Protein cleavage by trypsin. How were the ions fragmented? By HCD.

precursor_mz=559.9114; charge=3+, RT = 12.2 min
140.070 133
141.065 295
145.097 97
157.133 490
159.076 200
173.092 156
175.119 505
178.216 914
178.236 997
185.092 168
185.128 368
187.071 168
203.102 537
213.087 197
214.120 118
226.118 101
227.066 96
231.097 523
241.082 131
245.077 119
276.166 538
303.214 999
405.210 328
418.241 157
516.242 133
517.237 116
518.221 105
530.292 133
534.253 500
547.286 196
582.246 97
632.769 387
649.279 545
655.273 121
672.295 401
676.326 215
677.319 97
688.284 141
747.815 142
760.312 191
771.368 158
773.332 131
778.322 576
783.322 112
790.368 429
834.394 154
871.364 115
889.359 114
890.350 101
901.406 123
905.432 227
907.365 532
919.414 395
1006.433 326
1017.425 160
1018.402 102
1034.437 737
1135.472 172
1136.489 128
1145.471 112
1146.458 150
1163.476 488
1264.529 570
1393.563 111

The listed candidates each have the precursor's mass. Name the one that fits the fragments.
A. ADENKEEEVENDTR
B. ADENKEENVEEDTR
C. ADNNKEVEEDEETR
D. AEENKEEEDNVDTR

Answer: C

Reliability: 0.99
Ions assigned:
y6 778.322
y5 649.279
y2 276.166
y7 907.365
y1 175.119
y4 534.253
b6 672.295
y3 405.210
y8 1006.433
a2 159.076
y6-H2O 760.312
y9 1135.472
b2 187.071
b7 771.368
y4-H2O 516.242
b6-NH3 655.273
y7-H2O 889.359